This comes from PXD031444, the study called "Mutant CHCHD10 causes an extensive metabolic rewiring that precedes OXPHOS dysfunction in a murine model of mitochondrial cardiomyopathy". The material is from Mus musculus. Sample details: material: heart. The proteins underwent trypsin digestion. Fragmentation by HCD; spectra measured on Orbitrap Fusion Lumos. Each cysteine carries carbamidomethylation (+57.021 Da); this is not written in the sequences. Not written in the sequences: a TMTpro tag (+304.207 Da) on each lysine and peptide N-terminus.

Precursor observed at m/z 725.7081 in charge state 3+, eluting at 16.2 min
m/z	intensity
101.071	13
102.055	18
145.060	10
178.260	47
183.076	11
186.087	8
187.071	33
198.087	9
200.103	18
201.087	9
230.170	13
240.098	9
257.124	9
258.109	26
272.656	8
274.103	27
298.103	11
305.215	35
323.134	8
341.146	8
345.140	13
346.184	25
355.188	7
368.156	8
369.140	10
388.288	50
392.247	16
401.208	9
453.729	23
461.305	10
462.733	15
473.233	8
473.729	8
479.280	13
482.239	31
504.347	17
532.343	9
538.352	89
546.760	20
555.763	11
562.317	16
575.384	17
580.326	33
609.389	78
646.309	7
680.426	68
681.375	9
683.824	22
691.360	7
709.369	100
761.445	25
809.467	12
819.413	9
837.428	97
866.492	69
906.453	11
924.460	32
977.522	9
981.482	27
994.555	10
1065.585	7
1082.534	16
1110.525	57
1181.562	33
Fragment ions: {"538.352": "y2 +KS", "609.389": "y3 +A", "680.426": "y4 +A", "809.467": "y5 +E", "866.492": "y6 +G", "994.555": "y7 +Q", "1065.585": "y8 +A", "392.247": "b1 +S", "479.280": "b2 +S", "580.326": "b3 +T", "709.369": "b4 +E", "837.428": "b5 +Q", "924.460": "b6 +S", "981.482": "b7 +G", "1110.525": "b8 +E", "1181.562": "b9 +A", "977.522": "y7-NH3", "562.317": "b3-H2O", "691.360": "b4-H2O", "819.413": "b5-H2O", "906.453": "b6-H2O", "681.375": "a4", "1082.534": "a8", "145.060": "internal-SG", "183.076": "internal-EA-H2O", "186.087": "internal-QG", "187.071": "internal-GE", "200.103": "internal-AQ", "201.087": "internal-EA", "240.098": "internal-EQ-H2O", "257.124": "internal-AQG", "258.109": "internal-EQ", "274.103": "internal-SGE", "345.140": "internal-EQS", "504.347": "internal-AK", "575.384": "internal-AAK", "101.071": "immonium Q", "102.055": "immonium E", "305.215": "tag ion"}
Candidate sequences:
- SSTEQSGEAQGEAAKS | 0.99
Modifications: only the fixed ones
Formula: C76[13C]14H149N21[15N]4O36
Calculated mass: 2174.0948 Da
Mass error: +3.5 ppm
Bonds covered: 14 of 15
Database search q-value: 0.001